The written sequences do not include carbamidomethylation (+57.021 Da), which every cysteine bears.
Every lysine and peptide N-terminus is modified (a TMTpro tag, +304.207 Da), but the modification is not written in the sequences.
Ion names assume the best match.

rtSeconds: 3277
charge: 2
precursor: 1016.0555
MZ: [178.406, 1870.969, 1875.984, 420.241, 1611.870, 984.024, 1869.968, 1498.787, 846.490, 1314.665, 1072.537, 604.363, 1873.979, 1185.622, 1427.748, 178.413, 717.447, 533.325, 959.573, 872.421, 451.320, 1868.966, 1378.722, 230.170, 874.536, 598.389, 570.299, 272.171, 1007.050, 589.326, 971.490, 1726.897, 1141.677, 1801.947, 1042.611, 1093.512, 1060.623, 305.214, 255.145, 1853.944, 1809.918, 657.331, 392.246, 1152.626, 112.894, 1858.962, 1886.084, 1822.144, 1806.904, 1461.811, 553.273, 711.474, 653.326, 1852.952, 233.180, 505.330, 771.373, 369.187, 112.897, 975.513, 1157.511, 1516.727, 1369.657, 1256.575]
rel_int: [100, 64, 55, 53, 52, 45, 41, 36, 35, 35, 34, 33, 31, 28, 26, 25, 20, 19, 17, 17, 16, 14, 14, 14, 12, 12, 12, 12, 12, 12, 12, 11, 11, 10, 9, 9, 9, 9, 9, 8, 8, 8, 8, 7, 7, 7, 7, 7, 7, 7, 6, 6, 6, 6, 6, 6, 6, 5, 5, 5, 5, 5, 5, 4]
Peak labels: 420.241 b_1; 1611.870 y_15; 1498.787 y_14; 846.490 b_5; 1314.665 y_12; 1072.537 y_10; 604.363 b_3; 1185.622 y_11; 1427.748 y_13; 717.447 b_4; 533.325 b_2; 959.573 b_6; 872.421 y_8; 570.299 y_5; 272.171 y_2; 1007.050 prec-H2O 2+; 971.490 y_9; 1141.677 b_8-H2O; 1042.611 b_7-H2O; 1060.623 b_7; 305.214 intact tag; 255.145 y_2-NH3; 657.331 y_6; 392.246 a_1; 1461.811 b_11; 553.273 y_5-NH3; 505.330 a_2; 771.373 y_7; 369.187 y_3-NH3
Best match: DIALEITVTNSPSNPR
Confidence: 99%
Modifications: only the fixed ones; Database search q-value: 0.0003; From protein: Integrin alpha-6 (ITGA6, P23229); Neutral mass: 2030.096 Da; Stretches of unproven order: P12-N14, P15-R16

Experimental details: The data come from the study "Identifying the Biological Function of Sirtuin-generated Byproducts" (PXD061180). This one is from Homo sapiens. Digestion was done with trypsin. Instrument: Orbitrap Fusion Lumos (fragmentation by HCD).